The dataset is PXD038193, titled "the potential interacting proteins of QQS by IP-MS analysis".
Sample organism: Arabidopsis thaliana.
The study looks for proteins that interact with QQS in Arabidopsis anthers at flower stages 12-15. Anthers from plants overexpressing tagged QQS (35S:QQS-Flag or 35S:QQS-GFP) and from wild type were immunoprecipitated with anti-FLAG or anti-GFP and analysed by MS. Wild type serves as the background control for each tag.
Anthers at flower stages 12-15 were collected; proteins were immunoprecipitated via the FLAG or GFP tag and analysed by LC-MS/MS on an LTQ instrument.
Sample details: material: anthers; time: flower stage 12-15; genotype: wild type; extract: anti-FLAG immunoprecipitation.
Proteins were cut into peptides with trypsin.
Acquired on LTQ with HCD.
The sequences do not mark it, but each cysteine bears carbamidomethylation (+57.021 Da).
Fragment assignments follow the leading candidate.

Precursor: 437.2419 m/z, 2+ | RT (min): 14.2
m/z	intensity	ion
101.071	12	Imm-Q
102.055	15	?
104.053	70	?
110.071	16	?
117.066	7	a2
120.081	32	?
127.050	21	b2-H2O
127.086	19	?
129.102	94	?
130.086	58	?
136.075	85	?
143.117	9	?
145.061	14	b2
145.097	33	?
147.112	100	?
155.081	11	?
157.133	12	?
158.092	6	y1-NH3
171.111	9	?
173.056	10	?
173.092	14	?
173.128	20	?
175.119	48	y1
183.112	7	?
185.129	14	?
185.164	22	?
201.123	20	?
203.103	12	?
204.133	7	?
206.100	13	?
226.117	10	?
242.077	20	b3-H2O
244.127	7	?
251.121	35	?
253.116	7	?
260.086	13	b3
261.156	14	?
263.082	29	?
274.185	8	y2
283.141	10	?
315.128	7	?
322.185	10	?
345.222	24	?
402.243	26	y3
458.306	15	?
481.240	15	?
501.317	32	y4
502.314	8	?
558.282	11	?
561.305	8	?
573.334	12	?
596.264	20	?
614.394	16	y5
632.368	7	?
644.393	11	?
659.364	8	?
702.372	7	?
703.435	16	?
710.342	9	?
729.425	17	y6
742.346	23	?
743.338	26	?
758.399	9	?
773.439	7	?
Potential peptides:
- GSDLVQVR (almost certain, 99%)
Calculated mass: 872.4716 Da; Error: -2.7 ppm; Matched intensity: 18%; Bonds covered: 6 of 7; Order not fixed by the main ion series: G1-S2